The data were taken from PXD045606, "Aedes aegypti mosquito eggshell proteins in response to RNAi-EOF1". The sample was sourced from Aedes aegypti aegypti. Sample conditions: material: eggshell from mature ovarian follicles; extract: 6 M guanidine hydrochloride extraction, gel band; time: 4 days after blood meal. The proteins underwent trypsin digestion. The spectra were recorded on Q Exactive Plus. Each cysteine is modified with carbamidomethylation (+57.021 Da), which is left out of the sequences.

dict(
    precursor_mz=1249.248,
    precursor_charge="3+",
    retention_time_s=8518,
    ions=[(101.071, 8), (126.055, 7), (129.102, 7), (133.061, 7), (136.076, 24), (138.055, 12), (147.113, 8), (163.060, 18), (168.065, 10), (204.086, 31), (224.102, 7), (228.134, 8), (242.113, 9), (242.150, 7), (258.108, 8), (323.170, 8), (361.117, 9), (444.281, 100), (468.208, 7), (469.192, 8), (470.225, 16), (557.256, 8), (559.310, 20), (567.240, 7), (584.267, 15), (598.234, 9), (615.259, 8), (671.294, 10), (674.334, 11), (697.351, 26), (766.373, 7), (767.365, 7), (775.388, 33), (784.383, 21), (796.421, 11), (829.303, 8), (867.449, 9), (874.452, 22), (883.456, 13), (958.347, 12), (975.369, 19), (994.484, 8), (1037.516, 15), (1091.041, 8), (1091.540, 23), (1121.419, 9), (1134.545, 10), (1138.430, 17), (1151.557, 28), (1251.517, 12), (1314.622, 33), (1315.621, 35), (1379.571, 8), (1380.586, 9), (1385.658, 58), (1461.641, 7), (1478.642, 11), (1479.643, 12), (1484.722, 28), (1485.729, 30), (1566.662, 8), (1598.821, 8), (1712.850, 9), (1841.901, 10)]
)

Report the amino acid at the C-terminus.
Lysine, written K.

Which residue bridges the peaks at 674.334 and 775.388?
A difference of 101.054 is observed; it matches threonine (T), residue mass 101.048.

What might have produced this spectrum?
* QELDECAEYLQVSPGSVENLVAYNYVTDDPSLK	99%

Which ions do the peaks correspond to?
a1 101.071; y1-H2O 129.102; immonium Y 136.076; y1 147.113; SPG-H2O internal 224.102; QV internal 228.134; SPG internal 242.113; LQ internal 242.150; b2 258.108; ECA internal 361.117; y4 444.281; b4-H2O 468.208; b4-NH3 469.192; PGSVE internal 470.225; y5 559.310; PGSVEN internal 584.267; b5-NH3 598.234; b5 615.259; y6 674.334; y7 775.388; b7-NH3 829.303; y8 874.452; b8-NH3 958.347; b8 975.369; y9 1037.516; y20++ 1091.041; b9-NH3 1121.419; y21++ 1134.545; b9 1138.430; y10 1151.557; b10 1251.517; y11 1314.622; y11 isotope 1315.621; b11 1379.571; b11 isotope 1380.586; y12 1385.658; b12 1478.642; b12 isotope 1479.643; y13 1484.722; y13 isotope 1485.729

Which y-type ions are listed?
y1, y4, y5, y6, y7, y8, y9, y10, y11, y12, y13, y20 and y21.

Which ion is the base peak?
The ion y4 gives the peak at m/z 444.281; it corresponds to the last 4 residues (PSLK), charge 1+.

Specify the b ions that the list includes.
b2, b5, b8, b9, b10, b11 and b12.

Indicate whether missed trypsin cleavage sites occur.
It has none.